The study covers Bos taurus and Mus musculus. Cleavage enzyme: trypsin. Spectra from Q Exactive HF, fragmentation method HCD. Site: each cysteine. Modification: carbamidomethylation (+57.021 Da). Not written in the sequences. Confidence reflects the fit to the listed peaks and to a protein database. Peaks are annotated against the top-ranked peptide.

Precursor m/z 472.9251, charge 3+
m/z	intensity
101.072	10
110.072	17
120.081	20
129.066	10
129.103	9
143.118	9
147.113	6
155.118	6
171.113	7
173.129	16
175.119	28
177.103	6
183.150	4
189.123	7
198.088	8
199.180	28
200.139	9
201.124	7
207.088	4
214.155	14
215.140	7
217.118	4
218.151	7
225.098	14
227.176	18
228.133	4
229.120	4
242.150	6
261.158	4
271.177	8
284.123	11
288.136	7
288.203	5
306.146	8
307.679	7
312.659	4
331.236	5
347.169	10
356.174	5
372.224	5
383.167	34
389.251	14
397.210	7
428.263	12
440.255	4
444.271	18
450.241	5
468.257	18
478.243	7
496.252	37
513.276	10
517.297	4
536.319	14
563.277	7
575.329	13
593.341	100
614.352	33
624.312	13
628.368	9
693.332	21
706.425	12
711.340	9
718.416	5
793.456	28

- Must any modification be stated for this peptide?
  No modifications to list.

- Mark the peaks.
  y1+: 175.119
y2+: 288.203
y3+: 389.251
y4+: 536.319
y5+: 593.341
y6+: 706.425
y7+: 793.456
b2+: 225.098
b4+: 383.167
b5+: 496.252
b6+: 624.312
b6++: 312.659
b7+: 711.340
b7++: 356.174
y2-NH3+: 271.177
y3-NH3+: 372.224
y5-H2O+: 575.329
b2-H2O+: 207.088
b5-H2O+: 478.243
b7-H2O+: 693.332
b7-H2O++: 347.169
a5+: 468.257
int(GL-CO): 143.118
int(GL): 171.113
int(SL-CO): 173.129
int(SL): 201.124
int(LQ-CO): 214.155
int(TL): 215.140
int(LQ): 242.150
int(GFT-H2O): 288.136
int(GFT): 306.146
imm(Q): 101.072
imm(H): 110.072
imm(F): 120.081

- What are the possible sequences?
  #1 HSTGLQSLGFTLR, probability 99%

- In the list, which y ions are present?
  y1, y2, y3, y4, y5, y6 and y7.